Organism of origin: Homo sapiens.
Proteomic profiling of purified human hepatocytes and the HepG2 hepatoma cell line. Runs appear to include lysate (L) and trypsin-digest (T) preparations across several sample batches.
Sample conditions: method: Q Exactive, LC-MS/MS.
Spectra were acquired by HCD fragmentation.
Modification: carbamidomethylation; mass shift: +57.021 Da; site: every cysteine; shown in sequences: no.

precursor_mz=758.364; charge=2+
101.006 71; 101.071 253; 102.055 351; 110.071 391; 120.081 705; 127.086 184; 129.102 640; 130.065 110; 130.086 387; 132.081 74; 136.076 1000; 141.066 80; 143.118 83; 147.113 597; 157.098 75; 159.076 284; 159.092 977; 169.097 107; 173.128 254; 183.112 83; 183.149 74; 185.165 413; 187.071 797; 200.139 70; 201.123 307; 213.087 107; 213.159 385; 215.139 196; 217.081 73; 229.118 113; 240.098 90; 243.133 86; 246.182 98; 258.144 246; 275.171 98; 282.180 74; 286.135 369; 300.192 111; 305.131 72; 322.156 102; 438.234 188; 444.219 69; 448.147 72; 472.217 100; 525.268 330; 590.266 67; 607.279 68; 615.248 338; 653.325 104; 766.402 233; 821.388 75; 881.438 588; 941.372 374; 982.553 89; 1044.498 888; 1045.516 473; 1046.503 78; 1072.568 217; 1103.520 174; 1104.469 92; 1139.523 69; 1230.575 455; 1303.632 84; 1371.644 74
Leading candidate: GEVWYDIQSYQK (0.99)
Chemical formula: C70H98N16O22; Calculated mass: 1514.7042 Da; Explained intensity: 59%; Protein's organism: Homo sapiens; Neutral mass: 1514.713 Da
Peaks accounted for:
101.006 71 unassigned; 101.071 253 immonium Q; 102.055 351 immonium E; 110.071 391 unassigned; 120.081 705 unassigned; 127.086 184 unassigned; 129.102 640 y1-H2O; 130.065 110 unassigned; 130.086 387 y1-NH3; 132.081 74 unassigned; 136.076 1000 immonium Y; 141.066 80 unassigned; 143.118 83 unassigned; 147.113 597 y1; 157.098 75 unassigned; 159.076 284 a2; 159.092 977 immonium W; 169.097 107 unassigned; 173.128 254 unassigned; 183.112 83 unassigned; 183.149 74 unassigned; 185.165 413 unassigned; 187.071 797 b2; 200.139 70 unassigned; 201.123 307 internal-EV-CO; 213.087 107 unassigned; 213.159 385 unassigned; 215.139 196 unassigned; 217.081 73 unassigned; 229.118 113 internal-EV; 240.098 90 unassigned; 243.133 86 unassigned; 246.182 98 unassigned; 258.144 246 a3; 275.171 98 y2; 282.180 74 unassigned; 286.135 369 b3; 300.192 111 unassigned; 305.131 72 unassigned; 322.156 102 unassigned; 438.234 188 y3; 444.219 69 unassigned; 448.147 72 unassigned; 472.217 100 b4; 525.268 330 y4; 590.266 67 unassigned; 607.279 68 y9-NH3^2; 615.248 338 unassigned; 653.325 104 y5; 766.402 233 y6; 821.388 75 unassigned; 881.438 588 y7; 941.372 374 unassigned; 982.553 89 unassigned; 1044.498 888 y8; 1045.516 473 unassigned; 1046.503 78 unassigned; 1072.568 217 unassigned; 1103.520 174 unassigned; 1104.469 92 unassigned; 1139.523 69 unassigned; 1230.575 455 y9; 1303.632 84 unassigned; 1371.644 74 unassigned